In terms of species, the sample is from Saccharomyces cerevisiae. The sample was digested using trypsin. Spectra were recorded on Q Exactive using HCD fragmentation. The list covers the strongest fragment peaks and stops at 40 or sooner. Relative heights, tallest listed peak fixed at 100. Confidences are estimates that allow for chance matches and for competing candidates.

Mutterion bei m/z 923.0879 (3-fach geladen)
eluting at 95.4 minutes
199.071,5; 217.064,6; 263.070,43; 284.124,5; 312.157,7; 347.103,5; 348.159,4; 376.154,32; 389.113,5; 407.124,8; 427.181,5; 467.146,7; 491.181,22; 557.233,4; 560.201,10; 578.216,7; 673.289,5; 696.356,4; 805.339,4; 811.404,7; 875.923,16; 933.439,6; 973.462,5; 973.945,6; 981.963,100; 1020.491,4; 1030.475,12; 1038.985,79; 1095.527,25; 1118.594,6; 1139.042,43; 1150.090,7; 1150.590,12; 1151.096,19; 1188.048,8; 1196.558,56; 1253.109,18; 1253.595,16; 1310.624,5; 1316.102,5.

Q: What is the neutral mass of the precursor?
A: The m/z less the proton mass (1.00728), all multiplied by 3, is 2766.242 Da.

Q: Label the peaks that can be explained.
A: 199.071 [b2-64] | 263.070 [b2] | 312.157 [b3-64] | 348.159 [a3] | 376.154 [b3] | 427.181 [b4-64] | 491.181 [b4] | 560.201 [b5-18] | 578.216 [b5] | 673.289 [b6-18] | 696.356 [y11^2+] | 805.339 [b7] | 811.404 [y13^2+] | 875.923 [y14^2+] | 933.439 [y15^2+] | 981.963 [y16^2+] | 1030.475 [y17-17^2+] | 1038.985 [y17^2+] | 1095.527 [y18^2+] | 1139.042 [y19^2+] | 1188.048 [y20-17^2+] | 1196.558 [y20^2+] | 1253.109 [y21^2+] | 1310.624 [y22^2+]

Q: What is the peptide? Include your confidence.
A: M(ox)DLDSINPDETEEEFQNRVNSIR
Posterior probability: 99%

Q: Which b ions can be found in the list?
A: b2, b3, b4, b5 and b7.

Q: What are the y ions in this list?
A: y11, y13, y14, y15, y16, y17, y18, y19, y20, y21 and y22.

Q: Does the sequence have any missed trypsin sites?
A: 1, C-terminal to R18.

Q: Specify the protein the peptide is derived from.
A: 5'-3' exoribonuclease 1 (XRN1, P22147), residues 457 to 479.